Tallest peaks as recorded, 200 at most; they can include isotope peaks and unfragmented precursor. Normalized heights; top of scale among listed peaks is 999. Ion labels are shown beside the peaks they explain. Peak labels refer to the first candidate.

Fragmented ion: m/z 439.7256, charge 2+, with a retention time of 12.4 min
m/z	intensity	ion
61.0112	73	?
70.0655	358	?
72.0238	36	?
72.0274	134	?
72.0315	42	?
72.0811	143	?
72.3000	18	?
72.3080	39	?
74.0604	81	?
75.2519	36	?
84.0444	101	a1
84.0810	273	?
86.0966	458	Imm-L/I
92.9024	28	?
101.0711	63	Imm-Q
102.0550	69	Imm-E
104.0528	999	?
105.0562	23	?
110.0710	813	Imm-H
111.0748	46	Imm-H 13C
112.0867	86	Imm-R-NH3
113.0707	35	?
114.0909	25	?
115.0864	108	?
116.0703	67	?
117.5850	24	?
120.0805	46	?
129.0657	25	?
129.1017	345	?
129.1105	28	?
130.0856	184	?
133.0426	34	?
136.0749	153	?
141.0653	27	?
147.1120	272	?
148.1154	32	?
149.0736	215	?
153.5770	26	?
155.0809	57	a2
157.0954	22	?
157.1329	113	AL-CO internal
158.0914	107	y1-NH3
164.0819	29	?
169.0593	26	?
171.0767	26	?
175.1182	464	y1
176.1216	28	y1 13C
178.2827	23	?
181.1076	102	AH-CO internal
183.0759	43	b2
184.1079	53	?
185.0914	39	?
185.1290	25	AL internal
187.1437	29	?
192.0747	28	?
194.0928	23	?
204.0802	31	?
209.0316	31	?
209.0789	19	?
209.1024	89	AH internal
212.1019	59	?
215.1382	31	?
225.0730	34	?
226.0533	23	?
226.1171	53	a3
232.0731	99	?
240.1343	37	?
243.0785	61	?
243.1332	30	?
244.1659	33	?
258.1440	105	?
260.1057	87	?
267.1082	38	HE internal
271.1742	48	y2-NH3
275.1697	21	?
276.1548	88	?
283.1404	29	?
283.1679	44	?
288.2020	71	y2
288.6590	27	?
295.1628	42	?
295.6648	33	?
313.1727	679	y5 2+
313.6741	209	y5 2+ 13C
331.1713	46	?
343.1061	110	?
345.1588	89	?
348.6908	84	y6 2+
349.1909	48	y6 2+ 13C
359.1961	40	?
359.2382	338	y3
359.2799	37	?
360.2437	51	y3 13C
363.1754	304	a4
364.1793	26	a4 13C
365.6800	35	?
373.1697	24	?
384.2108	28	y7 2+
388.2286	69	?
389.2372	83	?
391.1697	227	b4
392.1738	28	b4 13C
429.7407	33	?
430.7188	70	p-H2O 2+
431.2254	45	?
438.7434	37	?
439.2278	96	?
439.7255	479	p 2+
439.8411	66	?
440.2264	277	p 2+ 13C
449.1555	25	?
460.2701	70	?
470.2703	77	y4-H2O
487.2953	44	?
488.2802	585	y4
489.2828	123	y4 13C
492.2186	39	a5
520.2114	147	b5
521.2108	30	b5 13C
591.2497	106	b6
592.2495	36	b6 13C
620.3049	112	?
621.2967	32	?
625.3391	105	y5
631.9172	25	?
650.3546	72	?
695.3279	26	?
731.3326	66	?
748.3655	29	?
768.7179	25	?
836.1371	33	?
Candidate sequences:
  (-17.03)-QAAHEALR	near certain, 99%
Chemical formula: C37H59N13O12
Calculated monoisotopic mass: 877.4406 Da
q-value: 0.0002
Protein's organism: Nitrospira moscoviensis
Observed mass: 877.437 Da
Stretches of unproven order: none

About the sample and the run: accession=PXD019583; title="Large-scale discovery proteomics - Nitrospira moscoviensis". The sample was taken from Nitrospira moscoviensis. Sample details: run type: fraction series; strain: M-1; genome: NZ_CP011801.1; material: cells; medium: NOB mineral salts medium with nitrite; setting: membrane bioreactor, steady state; extract: soluble protein fraction, high pH reversed-phase fractionated; fraction: high pH fraction 2. The protease here was trypsin. These spectra were measured on Q Exactive.